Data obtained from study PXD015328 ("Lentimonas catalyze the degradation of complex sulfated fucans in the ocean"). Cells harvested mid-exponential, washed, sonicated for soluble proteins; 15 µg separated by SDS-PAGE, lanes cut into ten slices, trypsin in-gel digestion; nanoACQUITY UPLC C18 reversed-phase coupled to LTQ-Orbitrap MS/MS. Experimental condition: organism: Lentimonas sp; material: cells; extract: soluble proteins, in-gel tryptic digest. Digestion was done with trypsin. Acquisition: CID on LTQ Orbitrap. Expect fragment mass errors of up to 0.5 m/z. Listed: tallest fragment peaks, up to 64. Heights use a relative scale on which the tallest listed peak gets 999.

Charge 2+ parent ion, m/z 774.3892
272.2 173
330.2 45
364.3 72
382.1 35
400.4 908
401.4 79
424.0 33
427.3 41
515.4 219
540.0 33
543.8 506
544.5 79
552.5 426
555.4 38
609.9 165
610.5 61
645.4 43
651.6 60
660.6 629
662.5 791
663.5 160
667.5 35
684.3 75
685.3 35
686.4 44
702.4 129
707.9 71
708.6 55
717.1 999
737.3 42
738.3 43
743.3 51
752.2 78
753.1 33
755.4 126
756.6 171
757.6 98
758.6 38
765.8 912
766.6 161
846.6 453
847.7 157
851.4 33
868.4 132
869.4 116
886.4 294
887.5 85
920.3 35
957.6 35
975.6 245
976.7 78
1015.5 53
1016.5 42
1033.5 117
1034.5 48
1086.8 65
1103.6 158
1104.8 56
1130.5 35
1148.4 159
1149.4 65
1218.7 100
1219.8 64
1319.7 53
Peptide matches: no reliable match